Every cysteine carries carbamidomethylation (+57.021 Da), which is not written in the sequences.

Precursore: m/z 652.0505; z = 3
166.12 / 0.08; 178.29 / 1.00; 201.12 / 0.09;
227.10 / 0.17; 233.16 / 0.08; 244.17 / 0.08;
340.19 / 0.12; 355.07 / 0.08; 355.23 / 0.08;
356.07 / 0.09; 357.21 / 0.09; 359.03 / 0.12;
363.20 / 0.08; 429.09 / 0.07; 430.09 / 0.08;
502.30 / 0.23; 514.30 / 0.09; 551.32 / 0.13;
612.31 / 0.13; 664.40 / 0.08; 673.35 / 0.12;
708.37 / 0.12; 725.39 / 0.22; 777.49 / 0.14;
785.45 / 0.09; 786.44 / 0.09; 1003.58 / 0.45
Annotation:
- y3++, 166.12
- y2-NH3+, 201.12
- internal IPE, 340.19
- internal LQI, 355.23
- y9++, 502.30
- y5+, 551.32
- b5+, 612.31
- y6+, 664.40
- internal PELIGY, 673.35
- b6-NH3+, 708.37
- b6+, 725.39
- y7+, 777.49
- y9+, 1003.58
Likeliest peptide: QQNLQILIPELIGYLAK (high)
Modified residues: none | Calculated monoisotopic mass: 1953.1299 Da | Mass error: -0.1 ppm | Explained intensity: 47% | Bonds covered: 7 of 16 | From protein: DNA mismatch repair protein MutL (mutL, Q8XDN4) | Species: Escherichia coli | Neutral mass: 1953.130 Da

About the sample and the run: Species: Escherichia coli. The sample: run type: fraction series; strain: K12; material: affinity pull-down eluate from cell lysate; genotype: SPA-tagged nusG; treatment: anti-FLAG pull-down, bait NusG; extract: sulfo-SDA crosslinked tryptic peptides, peptide size exclusion fraction; fraction: SEC fraction 08. The proteins were cleaved with trypsin. The measurements were made on Orbitrap Fusion Lumos.